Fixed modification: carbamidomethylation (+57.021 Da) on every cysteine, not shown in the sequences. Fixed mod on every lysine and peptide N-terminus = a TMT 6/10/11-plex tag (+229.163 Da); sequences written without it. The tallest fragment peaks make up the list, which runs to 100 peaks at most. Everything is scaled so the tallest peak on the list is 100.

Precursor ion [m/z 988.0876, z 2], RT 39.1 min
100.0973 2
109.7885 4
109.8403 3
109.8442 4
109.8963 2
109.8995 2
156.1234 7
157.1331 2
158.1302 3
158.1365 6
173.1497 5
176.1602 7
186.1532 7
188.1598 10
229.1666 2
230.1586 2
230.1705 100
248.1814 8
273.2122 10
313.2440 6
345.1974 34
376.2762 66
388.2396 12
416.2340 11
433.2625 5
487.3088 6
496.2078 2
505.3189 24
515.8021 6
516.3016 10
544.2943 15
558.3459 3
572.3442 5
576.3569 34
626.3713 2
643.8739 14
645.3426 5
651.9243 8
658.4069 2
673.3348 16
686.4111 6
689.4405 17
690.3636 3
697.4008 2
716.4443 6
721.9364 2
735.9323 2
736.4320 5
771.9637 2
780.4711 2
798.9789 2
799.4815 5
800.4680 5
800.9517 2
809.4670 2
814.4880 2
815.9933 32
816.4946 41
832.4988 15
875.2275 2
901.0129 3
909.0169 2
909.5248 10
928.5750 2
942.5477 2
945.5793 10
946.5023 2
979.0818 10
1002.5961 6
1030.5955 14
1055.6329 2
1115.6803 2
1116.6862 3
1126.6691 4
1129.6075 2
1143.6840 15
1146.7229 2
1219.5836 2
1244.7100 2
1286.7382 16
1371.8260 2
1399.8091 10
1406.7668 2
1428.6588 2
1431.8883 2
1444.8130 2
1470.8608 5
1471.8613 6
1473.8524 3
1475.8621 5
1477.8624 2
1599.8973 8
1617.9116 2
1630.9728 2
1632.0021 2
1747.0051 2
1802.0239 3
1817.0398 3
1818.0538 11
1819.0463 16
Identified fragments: 230.17 is tag ion | 376.28 is y1 | 816.49 is y10^2+ M+1 | 576.36 is y3 | 345.20 is b1 | 815.99 is y10^2+ | 505.32 is y2 | 689.44 is y4 | 673.33 is b4 | 1286.74 is b7 | 832.50 is y5 | 1143.68 is b6 | 544.29 is b3 | 1030.60 is b5 | 643.87 is b7^2+ | 388.24 is a2 | 416.23 is b2 | 945.58 is y6 | 516.30 is a3 | 1399.81 is b8 | 979.08 is parent-18^2+ | 651.92 is y7^2+ | 1599.90 is b10 | 487.31 is y2-18 | 515.80 is b5^2+ | 1471.86 is b9 M+1 | 716.44 is y8^2+ | 1002.60 is a5 | 572.34 is b6^2+ | 645.34 is a4 | 1470.86 is b9 | 1116.69 is a6 M+1 | 558.35 is y3-18 | 735.93 is b9^2+ | 1115.68 is a6 | 1371.83 is a8 | 1431.89 is y8 | 780.47 is y9^2+ | 1630.97 is y10 | 771.96 is y9-17^2+ | 814.49 is y5-18
Peptide call: DAQEKLE(me)LAEK - 0.90
PTMs: methylation on E7
Elemental formula: C79[13C]12H154N17[15N]3O27
Matched intensity: 73%
Backbone bonds with an ion: 10 of 10
Residues the ladder does not order: none

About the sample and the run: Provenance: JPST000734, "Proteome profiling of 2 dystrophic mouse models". Sample from Mus musculus. Sample details: strain: C57BL/6 background; material: tibialis anterior muscle; health: mixed: healthy and Duchenne muscular dystrophy models; time: 16 weeks of age; multiplexed genotypes: wild type, mdx, mdx52 (3 mice each); fraction: IEF fraction 61. The digesting enzyme was trypsin. Measured on Q Exactive (HCD).